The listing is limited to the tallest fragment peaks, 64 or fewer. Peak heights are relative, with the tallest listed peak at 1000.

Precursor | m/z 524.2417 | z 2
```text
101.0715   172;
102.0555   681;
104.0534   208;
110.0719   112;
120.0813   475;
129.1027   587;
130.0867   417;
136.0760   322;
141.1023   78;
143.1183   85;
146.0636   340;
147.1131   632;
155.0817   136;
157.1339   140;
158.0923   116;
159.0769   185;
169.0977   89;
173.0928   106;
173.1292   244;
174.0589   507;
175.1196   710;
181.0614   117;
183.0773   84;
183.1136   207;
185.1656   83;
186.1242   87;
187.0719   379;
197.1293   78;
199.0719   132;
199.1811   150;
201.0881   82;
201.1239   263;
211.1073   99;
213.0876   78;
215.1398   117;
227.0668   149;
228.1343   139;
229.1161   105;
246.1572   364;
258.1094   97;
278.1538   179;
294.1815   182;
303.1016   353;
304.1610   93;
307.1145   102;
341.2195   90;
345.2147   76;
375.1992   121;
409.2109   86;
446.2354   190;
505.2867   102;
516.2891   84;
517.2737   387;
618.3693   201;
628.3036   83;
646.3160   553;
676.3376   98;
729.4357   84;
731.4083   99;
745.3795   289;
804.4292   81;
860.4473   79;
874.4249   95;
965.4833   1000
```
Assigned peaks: 175.1196 y1; 246.1572 y2; 375.1992 y3; 446.2354 y4; 517.2737 y5; 646.3160 y6; 745.3795 y7; 874.4249 y8; 174.0589 b1; 303.1016 b2; 158.0923 y1-NH3; 628.3036 y6-H2O; 146.0636 a1; 102.0555 E immonium; 104.0534 M immonium
Likeliest peptide: [+42.0106]-MEVEAAEAR, secure, 99%
Modifications: acetylation on the N-terminus
Precursor mass error: -1.3 ppm
Intensity explained: 36%
Bond coverage: 8 of 8
Neutral mass: 1046.469 Da

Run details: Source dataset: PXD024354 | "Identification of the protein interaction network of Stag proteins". The biological source of the sample is Homo sapiens. Sample conditions: strain: HCT116 RAD21-mAID-mClover OsTIR1; material: chromatin-bound protein immunoprecipitate. The protease here was trypsin. The instrument was Q Exactive. Note that fragments of known charge are reported as if singly charged.